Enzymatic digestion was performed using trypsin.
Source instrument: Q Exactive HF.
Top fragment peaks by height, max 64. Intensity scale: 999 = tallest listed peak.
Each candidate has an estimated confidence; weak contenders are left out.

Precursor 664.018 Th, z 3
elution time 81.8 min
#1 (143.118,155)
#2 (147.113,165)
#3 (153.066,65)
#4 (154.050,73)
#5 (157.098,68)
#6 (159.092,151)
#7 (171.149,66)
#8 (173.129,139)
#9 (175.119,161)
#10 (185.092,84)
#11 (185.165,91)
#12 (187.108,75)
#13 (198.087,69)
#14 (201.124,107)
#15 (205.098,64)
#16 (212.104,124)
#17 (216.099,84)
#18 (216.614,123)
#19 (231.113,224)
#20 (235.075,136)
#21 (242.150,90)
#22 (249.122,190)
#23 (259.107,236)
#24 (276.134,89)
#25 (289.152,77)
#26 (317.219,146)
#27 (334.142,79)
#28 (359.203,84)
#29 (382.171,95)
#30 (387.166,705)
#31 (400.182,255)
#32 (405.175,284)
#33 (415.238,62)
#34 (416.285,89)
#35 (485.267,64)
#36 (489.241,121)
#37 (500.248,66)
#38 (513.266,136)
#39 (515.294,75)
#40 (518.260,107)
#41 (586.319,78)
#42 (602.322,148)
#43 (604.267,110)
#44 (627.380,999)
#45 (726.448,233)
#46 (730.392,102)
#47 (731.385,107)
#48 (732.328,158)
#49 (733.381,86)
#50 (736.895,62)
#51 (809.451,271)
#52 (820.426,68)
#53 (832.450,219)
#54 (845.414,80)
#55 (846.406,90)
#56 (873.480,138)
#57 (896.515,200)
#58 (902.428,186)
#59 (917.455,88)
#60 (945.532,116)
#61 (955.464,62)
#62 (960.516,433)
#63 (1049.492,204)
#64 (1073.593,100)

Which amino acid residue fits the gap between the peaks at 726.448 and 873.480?
Here the gap is 147.032, a match for methionine (M) with oxidation with its residue mass of 147.035.

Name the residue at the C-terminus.
Lysine [K].

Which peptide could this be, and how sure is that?
EFQLPSSQISM[Oxidation]VPNVGLK, 99%

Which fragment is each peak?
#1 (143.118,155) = unknown
#2 (147.113,165) = y1
#3 (153.066,65) = unknown
#4 (154.050,73) = unknown
#5 (157.098,68) = int. VG
#6 (159.092,151) = unknown
#7 (171.149,66) = unknown
#8 (173.129,139) = int. IS-CO
#9 (175.119,161) = unknown
#10 (185.092,84) = int. PS
#11 (185.165,91) = unknown
#12 (187.108,75) = unknown
#13 (198.087,69) = int. SQ-H2O
#14 (201.124,107) = int. IS
#15 (205.098,64) = unknown
#16 (212.104,124) = int. PN
#17 (216.099,84) = int. SQ
#18 (216.614,123) = unknown
#19 (231.113,224) = unknown
#20 (235.075,136) = int. SM[Oxidation]
#21 (242.150,90) = int. QL
#22 (249.122,190) = a2
#23 (259.107,236) = b2-H2O
#24 (276.134,89) = int. FQ
#25 (289.152,77) = unknown
#26 (317.219,146) = y3
#27 (334.142,79) = int. SM[Oxidation]V
#28 (359.203,84) = unknown
#29 (382.171,95) = unknown
#30 (387.166,705) = b3-H2O
#31 (400.182,255) = int. PSSQ
#32 (405.175,284) = b3
#33 (415.238,62) = unknown
#34 (416.285,89) = y4
#35 (485.267,64) = unknown
#36 (489.241,121) = unknown
#37 (500.248,66) = b4-H2O
#38 (513.266,136) = int. PSSQI
#39 (515.294,75) = unknown
#40 (518.260,107) = b4
#41 (586.319,78) = unknown
#42 (602.322,148) = unknown
#43 (604.267,110) = unknown
#44 (627.380,999) = y6
#45 (726.448,233) = y7
#46 (730.392,102) = unknown
#47 (731.385,107) = unknown
#48 (732.328,158) = unknown
#49 (733.381,86) = unknown
#50 (736.895,62) = y14²⁺
#51 (809.451,271) = unknown
#52 (820.426,68) = unknown
#53 (832.450,219) = unknown
#54 (845.414,80) = unknown
#55 (846.406,90) = unknown
#56 (873.480,138) = y8
#57 (896.515,200) = y9-CH4SO
#58 (902.428,186) = unknown
#59 (917.455,88) = unknown
#60 (945.532,116) = unknown
#61 (955.464,62) = unknown
#62 (960.516,433) = y9
#63 (1049.492,204) = unknown
#64 (1073.593,100) = y10

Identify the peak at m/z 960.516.
Peak m/z 960.516 -> y9: the last 9 residues (SMVPNVGLK), charge 1+.

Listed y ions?
y1, y3, y4, y6, y7, y8, y9, y10 and y14.